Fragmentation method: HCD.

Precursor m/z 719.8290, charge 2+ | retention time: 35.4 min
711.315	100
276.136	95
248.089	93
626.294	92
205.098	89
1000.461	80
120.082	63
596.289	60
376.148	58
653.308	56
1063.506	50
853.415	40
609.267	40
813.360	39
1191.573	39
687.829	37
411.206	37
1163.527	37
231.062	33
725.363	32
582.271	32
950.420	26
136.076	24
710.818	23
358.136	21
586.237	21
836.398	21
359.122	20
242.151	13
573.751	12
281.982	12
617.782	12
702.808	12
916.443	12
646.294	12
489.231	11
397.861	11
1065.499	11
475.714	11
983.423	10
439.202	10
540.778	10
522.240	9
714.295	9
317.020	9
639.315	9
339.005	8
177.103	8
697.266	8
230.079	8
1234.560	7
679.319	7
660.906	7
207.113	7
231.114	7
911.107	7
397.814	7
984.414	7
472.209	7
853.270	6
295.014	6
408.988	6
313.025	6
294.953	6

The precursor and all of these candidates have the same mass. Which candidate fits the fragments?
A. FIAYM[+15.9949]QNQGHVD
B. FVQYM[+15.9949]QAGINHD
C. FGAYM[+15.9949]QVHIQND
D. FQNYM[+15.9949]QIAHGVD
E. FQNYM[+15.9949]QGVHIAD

The answer is FGAYM[+15.9949]QVHIQND, option C. Match counts for b and y ions: 2 for A, 4 for B, 24 for C, 5 for D and 8 for E.

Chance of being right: 99%
Fragment annotation:
120.082,Imm-F
136.076,Imm-Y
177.103,a2
205.098,b2
230.079,y2-H2O
231.062,y2-NH3
242.151,internal-IQ
248.089,y2
276.136,b3
358.136,y3-H2O
359.122,y3-NH3
376.148,y3
411.206,a4
439.202,b4
472.209,y4-NH3
475.714,b8^2
489.231,y4
522.240,b5-CH4SO
573.751,y9-NH3^2
582.271,y9^2
586.237,b5
596.289,b10^2
609.267,y5-NH3
617.782,y10^2
626.294,y5
646.294,y11^2
653.308,b11^2
687.829,precursor-CH4SO^2
697.266,b6-NH3
710.818,precursor-H2O^2
711.315,precursor-NH3^2
714.295,b6
725.363,y6
813.360,b7
836.398,y7-NH3
853.415,y7
950.420,b8
983.423,y8-NH3
1000.461,y8
1063.506,b9
1163.527,y9
1191.573,b10
1234.560,y10